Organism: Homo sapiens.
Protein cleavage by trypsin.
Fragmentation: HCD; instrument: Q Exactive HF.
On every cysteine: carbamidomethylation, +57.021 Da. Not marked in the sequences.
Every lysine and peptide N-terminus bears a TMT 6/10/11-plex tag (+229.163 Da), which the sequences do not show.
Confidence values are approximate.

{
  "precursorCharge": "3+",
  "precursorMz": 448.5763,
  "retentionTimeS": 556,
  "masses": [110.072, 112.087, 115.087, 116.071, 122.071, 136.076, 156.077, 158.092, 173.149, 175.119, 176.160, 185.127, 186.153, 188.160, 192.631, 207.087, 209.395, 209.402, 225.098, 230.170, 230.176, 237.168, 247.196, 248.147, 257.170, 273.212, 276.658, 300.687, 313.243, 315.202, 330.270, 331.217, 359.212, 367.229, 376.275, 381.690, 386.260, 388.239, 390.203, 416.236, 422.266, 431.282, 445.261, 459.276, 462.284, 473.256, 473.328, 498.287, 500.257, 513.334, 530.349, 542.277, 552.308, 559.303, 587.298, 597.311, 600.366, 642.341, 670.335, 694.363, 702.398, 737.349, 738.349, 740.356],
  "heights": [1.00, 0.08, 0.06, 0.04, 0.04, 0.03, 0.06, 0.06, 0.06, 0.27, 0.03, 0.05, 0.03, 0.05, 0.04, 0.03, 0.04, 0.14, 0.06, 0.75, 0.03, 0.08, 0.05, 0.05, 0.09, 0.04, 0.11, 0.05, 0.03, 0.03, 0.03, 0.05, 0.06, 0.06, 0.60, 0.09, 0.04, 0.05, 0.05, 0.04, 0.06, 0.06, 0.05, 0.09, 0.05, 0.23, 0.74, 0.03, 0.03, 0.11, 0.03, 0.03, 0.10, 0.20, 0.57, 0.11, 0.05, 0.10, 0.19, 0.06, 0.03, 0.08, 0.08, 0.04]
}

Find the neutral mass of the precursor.
From (m/z − 1.00728) × 3 we get 1342.707 Da.

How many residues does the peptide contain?
The peptide has 7 residues.

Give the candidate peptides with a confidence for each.
ENNM[Oxidation]HPK
Confidence: 90%

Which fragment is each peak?
376.275 → y1
473.328 → y2
237.168 → y2++
359.212 → b1
473.256 → b2
587.298 → b3
670.335 → b4-CH4SO
331.217 → a1
445.261 → a2
559.303 → a3
110.072 → imm(H)
230.170 → intact tag